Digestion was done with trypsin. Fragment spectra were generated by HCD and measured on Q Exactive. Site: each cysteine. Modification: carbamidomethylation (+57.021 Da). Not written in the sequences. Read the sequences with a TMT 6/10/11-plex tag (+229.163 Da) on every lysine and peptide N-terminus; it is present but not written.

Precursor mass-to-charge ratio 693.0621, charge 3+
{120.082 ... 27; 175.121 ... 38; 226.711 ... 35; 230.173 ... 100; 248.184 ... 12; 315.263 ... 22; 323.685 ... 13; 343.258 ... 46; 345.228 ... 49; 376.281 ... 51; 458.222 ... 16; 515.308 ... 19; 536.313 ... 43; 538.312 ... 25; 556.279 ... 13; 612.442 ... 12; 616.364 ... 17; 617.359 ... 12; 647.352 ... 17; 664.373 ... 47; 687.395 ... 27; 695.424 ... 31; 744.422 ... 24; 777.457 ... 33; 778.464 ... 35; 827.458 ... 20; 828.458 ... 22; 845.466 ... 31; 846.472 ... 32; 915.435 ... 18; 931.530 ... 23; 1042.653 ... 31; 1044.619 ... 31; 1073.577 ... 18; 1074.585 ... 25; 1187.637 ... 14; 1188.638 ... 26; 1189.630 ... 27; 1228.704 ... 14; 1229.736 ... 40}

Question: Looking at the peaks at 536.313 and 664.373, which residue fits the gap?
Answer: Subtraction gives 128.060, which matches the residue mass of glutamine (Q) (128.059).

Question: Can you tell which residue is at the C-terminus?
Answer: Lysine [K].

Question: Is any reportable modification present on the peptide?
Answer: No modification to report.

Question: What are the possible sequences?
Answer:
1. IGDTAGTIDNIIQCK (99%)

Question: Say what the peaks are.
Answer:
- y1, 376.28
- y2, 536.31
- y3, 664.37
- y4, 777.46
- b1, 343.26
- b3, 515.31
- b4, 616.36
- b5, 687.40
- b6, 744.42
- b7, 845.47
- b9, 1073.58
- y3-NH3, 647.35
- b7-H2O, 827.46
- a1, 315.26
- tag ion, 230.17
- b4 isotope, 617.36
- b7 isotope, 846.47